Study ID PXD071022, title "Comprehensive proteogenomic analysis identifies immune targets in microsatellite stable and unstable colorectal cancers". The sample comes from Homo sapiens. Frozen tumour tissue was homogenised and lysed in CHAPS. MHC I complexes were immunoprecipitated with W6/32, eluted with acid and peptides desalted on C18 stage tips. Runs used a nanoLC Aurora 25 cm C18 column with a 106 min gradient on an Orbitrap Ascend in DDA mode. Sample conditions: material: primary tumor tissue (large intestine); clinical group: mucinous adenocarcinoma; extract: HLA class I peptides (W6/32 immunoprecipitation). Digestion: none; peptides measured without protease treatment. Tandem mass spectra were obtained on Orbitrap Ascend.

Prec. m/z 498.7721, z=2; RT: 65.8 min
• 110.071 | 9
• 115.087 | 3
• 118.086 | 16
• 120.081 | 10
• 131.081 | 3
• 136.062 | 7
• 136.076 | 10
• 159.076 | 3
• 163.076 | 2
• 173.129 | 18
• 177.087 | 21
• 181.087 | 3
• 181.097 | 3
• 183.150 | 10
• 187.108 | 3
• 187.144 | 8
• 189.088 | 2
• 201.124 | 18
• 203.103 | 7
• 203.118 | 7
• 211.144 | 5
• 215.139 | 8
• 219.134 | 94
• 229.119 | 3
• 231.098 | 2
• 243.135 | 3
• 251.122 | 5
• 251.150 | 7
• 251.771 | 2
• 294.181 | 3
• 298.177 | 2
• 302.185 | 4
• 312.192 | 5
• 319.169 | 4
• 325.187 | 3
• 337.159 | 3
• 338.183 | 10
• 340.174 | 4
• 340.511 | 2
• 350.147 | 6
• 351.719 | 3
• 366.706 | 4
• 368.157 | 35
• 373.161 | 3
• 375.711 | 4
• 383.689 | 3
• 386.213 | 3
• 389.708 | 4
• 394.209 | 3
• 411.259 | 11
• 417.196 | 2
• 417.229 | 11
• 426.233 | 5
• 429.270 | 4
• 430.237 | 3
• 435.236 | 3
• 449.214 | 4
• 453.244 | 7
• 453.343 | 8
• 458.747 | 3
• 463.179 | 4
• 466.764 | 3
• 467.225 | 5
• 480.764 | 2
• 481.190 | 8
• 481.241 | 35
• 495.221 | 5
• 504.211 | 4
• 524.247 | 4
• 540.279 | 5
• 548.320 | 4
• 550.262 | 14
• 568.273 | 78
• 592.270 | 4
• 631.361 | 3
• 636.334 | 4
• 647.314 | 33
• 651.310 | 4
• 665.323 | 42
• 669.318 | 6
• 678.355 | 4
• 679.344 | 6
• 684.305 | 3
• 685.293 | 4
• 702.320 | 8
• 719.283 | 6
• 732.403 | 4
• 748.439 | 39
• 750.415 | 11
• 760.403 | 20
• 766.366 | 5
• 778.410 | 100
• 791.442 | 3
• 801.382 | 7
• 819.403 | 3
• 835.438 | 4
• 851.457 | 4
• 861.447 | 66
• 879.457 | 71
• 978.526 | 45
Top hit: TEHLSPLTV
Reliability: 99%
PTMs: none; Calculated monoisotopic mass: 995.5288 Da; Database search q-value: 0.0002; Source protein: Hephaestin (HEPH, Q9BQS7); Location: 1066-1074; Taxon: Homo sapiens; Neutral mass: 995.530 Da; Order taken from the database: T1-E2
Explained peaks: 118.086 y1 | 219.134 y2 | 429.270 y4 | 231.098 b2 | 368.157 b3 | 481.241 b4 | 568.273 b5 | 665.323 b6 | 778.410 b7 | 389.708 b7^2 | 879.457 b8 | 201.124 y2-H2O | 411.259 y4-H2O | 748.439 y7-H2O | 350.147 b3-H2O | 550.262 b5-H2O | 647.314 b6-H2O | 760.403 b7-H2O | 861.447 b8-H2O | 203.103 a2 | 453.244 a4 | 540.279 a5 | 750.415 a7 | 851.457 a8 | 183.150 int. PL-CO | 187.144 int. LT-CO | 211.144 int. PL | 215.139 int. LT | 251.150 int. HL | 294.181 int. PLT-H2O | 298.177 int. LSP | 312.192 int. PLT | 338.183 int. HLS | 435.236 int. HLSP | 467.225 int. EHLS | 110.071 imm(H)